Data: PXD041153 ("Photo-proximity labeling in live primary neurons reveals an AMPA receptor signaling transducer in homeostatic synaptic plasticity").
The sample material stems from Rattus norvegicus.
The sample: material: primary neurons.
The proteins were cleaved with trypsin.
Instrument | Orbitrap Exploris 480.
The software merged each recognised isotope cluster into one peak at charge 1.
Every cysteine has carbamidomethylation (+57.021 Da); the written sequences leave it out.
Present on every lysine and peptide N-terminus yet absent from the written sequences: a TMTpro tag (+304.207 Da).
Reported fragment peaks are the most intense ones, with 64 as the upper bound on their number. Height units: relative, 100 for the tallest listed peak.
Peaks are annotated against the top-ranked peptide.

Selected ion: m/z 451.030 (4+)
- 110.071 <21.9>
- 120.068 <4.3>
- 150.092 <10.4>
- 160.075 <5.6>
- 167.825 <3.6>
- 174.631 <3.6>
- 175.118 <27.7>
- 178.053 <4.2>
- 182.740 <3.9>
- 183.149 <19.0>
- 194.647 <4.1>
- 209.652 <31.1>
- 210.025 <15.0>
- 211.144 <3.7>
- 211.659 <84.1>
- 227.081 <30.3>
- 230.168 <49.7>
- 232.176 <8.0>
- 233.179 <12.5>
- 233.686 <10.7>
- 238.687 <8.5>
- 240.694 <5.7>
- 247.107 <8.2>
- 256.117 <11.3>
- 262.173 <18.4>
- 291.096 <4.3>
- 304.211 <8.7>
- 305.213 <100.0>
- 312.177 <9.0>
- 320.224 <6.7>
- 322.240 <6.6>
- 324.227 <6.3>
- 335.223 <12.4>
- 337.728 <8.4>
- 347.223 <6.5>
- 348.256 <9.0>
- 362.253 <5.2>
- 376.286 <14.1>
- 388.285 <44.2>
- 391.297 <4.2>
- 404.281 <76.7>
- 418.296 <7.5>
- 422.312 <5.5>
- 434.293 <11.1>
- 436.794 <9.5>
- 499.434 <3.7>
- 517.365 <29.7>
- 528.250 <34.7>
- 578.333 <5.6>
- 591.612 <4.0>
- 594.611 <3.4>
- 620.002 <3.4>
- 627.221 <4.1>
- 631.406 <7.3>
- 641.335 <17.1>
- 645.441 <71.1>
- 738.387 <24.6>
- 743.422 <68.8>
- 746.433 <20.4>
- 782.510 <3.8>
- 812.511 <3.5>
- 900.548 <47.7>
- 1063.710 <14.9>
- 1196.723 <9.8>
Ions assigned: {"175.118": "y1 +R", "312.177": "y2 +H", "528.250": "y4 +SE", "641.335": "y5 +I", "738.387": "y6 +P", "404.281": "b1 +V", "517.365": "b2 +I", "631.406": "b3 +N", "1063.710": "b4 +K", "256.117": "y4-NH3^2", "376.286": "a1", "110.071": "immonium H", "305.213": "cleaved tag"}
Proposed sequence: VINKPISEHR
Confidence: 99%
Modifications: only the fixed ones
Molecular formula: C68[13C]14H139N19[15N]4O21
Share of listed intensity explained: 34%
Stretches of unproven order: S7-E8